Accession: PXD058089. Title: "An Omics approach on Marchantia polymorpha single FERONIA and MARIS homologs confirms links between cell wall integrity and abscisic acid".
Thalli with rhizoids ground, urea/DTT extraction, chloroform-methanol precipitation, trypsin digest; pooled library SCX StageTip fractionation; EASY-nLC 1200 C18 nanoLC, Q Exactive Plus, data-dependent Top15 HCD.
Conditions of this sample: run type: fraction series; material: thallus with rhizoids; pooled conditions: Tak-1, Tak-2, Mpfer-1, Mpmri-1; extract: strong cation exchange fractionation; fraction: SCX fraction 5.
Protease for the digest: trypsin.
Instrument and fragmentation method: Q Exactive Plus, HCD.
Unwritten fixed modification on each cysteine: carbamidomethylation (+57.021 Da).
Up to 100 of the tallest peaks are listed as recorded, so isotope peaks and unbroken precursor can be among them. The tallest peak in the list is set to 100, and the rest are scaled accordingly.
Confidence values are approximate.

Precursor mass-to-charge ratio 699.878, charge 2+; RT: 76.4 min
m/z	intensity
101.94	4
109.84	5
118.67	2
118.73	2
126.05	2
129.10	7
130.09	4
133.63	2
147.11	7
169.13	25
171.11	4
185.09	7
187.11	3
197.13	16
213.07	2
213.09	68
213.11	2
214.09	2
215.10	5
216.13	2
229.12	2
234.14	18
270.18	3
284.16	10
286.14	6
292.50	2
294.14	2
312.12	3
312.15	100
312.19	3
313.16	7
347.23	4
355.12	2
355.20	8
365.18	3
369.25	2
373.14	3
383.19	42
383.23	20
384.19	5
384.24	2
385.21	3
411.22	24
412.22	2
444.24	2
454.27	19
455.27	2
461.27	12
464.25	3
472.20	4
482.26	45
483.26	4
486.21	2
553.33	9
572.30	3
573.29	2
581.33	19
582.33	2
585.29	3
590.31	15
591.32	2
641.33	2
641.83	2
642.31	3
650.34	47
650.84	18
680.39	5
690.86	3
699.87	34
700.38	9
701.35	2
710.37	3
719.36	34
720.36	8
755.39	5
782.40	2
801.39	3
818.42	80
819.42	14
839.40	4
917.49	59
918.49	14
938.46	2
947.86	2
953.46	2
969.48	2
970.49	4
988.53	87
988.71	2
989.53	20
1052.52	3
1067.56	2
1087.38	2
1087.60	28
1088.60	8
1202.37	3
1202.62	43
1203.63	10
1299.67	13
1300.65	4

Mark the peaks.
129.10 [y(1)-H2O+], 130.09 [y(1)-NH3+], 147.11 [y(1)+], 169.13 [a(2)+], 171.11 [int VA], 185.09 [int PD-CO], 187.11 [int DV-CO], 197.13 [b(2)+], 213.09 [int PD], 214.09 [int PD iso1], 215.10 [int DV], 216.13 [y(2)-H2O+], 229.12 [int VE], 234.14 [y(2)+], 270.18 [int VAV], 284.16 [a(3)+], 286.14 [int DVA], 294.14 [b(3)-H2O+], 312.15 [b(3)+], 313.16 [b(3)+ iso1], 347.23 [y(3)+], 355.12 [int EEN-H2O], 369.25 [int VAVV], 373.14 [int EEN], 383.19 [int PDVA], 383.23 [a(4)+], 384.19 [int PDVA iso1], 384.24 [a(4)+ iso1], 385.21 [int DVAV], 411.22 [b(4)+], 444.24 [y(4)-NH3+], 454.27 [a(5)+], 455.27 [a(5)+ iso1], 461.27 [y(4)+], 464.25 [b(5)-H2O+], 472.20 [int VEEN], 482.26 [b(5)+], 483.26 [b(5)+ iso1], 553.33 [a(6)+], 572.30 [y(5)-H2O+], 573.29 [y(5)-NH3+], 581.33 [b(6)+], 582.33 [b(6)+ iso1], 590.31 [y(5)+], 591.32 [y(5)+ iso1], 641.33 [y(12)-H2O++], 641.83 [y(12)-NH3++], 650.34 [y(12)++], 650.84 [y(12)++ iso1], 680.39 [b(7)+], 690.86 [prec-H2O++], 699.87 [prec++], 700.38 [prec++ iso1], 719.36 [y(6)+], 720.36 [y(6)+ iso1], 801.39 [y(7)-NH3+], 818.42 [y(7)+], 819.42 [y(7)+ iso1], 917.49 [y(8)+], 918.49 [y(8)+ iso1], 988.53 [y(9)+], 989.53 [y(9)+ iso1], 1052.52 [b(10)+], 1087.60 [y(10)+], 1088.60 [y(10)+ iso1], 1202.62 [y(11)+], 1203.63 [y(11)+ iso1], 1299.67 [y(12)+]

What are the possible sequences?
VPDVAVVEENLSK [firm, 99%]

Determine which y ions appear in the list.
y1, y2, y3, y4, y5, y6, y7, y8, y9, y10, y11 and y12.

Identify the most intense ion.
That peak, m/z 312.15, is b(3)+: the first 3 residues (VPD), charge 1+.

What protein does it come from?
glutathione transferase (AXG93_2646s1110, A0A176W4T0), residues 122 to 134.